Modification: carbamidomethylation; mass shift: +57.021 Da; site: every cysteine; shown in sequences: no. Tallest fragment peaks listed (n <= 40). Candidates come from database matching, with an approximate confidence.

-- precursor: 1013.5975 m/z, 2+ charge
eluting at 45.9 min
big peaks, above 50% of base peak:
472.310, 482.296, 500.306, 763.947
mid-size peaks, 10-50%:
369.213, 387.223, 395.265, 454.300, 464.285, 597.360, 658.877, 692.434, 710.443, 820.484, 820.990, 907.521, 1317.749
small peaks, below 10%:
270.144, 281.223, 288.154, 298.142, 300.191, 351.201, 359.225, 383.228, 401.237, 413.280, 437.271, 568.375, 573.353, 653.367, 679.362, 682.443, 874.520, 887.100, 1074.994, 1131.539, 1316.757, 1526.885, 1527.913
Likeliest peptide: VLSSLPLPMTIITSEAIIK
Conf.: highly likely
Lower-ranked matches: none in contention
Modified residues: none
Calculated monoisotopic mass: 2025.1796 Da
Precursor mass error: +0.4 ppm
Matched intensity: 81%
Assigned peaks: 500.306 b5 | 482.296 b5-H2O | 472.310 a5 | 763.947 y14++ | 710.443 b7 | 369.213 b4-H2O | 387.223 b4 | 658.877 y12++ | 692.434 b7-H2O | 597.360 b6 | 820.990 y15++ M+1 | 1317.749 y12 M+1 | 820.484 y15++ | 907.521 y17++ | 270.144 internal-LSS-H2O | 300.191 b3 | 401.237 internal-LSSL | 874.520 y8 | 288.154 internal-LSS | 1526.885 y14 | 1316.757 y12 | 653.367 internal-PLPMTI | 682.443 a7 | 573.353 y5

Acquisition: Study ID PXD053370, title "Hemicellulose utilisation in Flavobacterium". Source organism: Flavobacterium sp. F52. The sample: strain: DSM2064 (UW101); material: whole cells; medium: minimal A medium with xyloglucan. Digested with trypsin. These spectra were measured on Orbitrap Fusion.